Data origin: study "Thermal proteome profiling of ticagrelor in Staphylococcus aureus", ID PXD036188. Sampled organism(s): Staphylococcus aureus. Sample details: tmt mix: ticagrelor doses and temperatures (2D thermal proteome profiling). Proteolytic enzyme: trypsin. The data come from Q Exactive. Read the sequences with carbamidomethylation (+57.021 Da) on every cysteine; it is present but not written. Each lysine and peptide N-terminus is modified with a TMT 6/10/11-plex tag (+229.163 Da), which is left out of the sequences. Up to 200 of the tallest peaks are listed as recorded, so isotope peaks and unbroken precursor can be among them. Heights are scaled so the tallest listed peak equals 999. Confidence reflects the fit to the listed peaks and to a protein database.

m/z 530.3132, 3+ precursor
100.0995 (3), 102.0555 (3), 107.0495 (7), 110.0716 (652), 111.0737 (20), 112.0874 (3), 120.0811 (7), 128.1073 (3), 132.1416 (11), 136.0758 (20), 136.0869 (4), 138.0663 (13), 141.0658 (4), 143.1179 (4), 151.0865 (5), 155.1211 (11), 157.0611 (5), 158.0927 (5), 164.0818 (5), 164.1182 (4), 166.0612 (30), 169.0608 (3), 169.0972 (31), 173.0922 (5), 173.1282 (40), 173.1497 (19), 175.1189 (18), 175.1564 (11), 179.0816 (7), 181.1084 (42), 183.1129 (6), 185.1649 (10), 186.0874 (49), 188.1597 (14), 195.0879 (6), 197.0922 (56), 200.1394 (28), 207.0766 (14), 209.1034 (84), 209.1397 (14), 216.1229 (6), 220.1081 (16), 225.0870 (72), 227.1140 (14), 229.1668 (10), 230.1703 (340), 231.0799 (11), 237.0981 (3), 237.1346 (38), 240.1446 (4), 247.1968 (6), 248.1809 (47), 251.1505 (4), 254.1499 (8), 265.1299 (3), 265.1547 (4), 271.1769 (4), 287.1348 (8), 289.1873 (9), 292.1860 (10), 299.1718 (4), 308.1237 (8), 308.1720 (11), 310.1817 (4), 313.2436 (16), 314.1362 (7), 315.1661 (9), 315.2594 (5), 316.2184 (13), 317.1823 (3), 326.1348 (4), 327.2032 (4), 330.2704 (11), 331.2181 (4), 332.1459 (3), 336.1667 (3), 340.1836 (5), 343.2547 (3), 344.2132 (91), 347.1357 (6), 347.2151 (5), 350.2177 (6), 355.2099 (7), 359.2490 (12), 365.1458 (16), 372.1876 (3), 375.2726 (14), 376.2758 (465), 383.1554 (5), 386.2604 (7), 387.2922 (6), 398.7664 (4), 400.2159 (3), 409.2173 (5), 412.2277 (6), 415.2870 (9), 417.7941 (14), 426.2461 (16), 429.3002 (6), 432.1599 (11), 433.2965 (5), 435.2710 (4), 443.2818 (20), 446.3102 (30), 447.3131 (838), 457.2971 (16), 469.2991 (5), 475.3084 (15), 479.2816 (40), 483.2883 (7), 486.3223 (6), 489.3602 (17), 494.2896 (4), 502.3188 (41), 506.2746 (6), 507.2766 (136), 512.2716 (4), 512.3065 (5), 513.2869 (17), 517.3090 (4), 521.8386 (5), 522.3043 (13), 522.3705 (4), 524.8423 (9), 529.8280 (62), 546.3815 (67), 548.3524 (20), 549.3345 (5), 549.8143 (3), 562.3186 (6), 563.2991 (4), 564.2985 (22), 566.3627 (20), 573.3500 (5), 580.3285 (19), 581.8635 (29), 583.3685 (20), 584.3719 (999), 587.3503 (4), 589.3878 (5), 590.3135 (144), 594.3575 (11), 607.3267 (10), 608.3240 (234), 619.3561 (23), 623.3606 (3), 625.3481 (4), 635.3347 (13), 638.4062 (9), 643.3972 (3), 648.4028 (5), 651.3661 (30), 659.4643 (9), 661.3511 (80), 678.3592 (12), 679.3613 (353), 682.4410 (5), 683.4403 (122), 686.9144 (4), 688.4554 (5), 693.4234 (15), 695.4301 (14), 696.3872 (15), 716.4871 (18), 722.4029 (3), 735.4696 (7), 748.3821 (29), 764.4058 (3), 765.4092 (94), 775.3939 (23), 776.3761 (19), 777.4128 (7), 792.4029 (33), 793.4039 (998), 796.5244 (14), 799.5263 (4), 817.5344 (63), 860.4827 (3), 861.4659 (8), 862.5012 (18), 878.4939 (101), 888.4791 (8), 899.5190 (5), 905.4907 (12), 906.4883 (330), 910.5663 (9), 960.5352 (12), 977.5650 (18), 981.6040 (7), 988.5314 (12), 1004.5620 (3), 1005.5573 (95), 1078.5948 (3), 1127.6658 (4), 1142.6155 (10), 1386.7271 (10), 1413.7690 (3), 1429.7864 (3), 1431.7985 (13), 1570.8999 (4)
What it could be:
- NYTANLVHAK	0.99
Modifications: only the fixed ones; Elemental formula: C66[13C]8H119N17[15N]2O19; Mass error: +2.5 ppm; Share of listed intensity explained: 79%; Cleavages seen: 9 of 9; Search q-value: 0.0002; Precursor neutral mass: 1587.918 Da
Explained peaks:
Imm-H 110.0716
Imm-H iso1 111.0737
Imm-Y 136.0758
AN-CO internal 158.0927
TA internal 173.0922
HA-CO internal 181.1084
AN internal 186.0874
HA internal 209.1034
VH-CO internal 209.1397
tag ion 230.1703
VH internal 237.1346
TAN internal 287.1348
ANL internal 299.1718
VHA internal 308.1720
a_1 316.2184
NLV internal 327.2032
b_1 344.2132
LVH internal 350.2177
y_1-NH3 359.2490
y_1 376.2758
y_5 2+ 398.7664
TANL internal 400.2159
y_2-H2O 429.3002
y_2 447.3131
a_2 479.2816
b_2 507.2766
b_8-NH3 2+ 563.2991
y_3-H2O 566.3627
a_3 580.3285
y_3 584.3719
b_3-H2O 590.3135
b_9 2+ 607.3267
b_3 608.3240
y_9 2+ 623.3606
a_4 651.3661
b_4-H2O 661.3511
b_4 679.3613
y_4 683.4403
a_5 765.4092
b_5-H2O 775.3939
b_5-NH3 776.3761
b_5 793.4039
y_5 796.5244
a_6 878.4939
b_6-H2O 888.4791
b_6 906.4883
y_6 910.5663
a_7 977.5650
y_7 981.6040
b_7-NH3 988.5314
b_7 1005.5573
b_8 1142.6155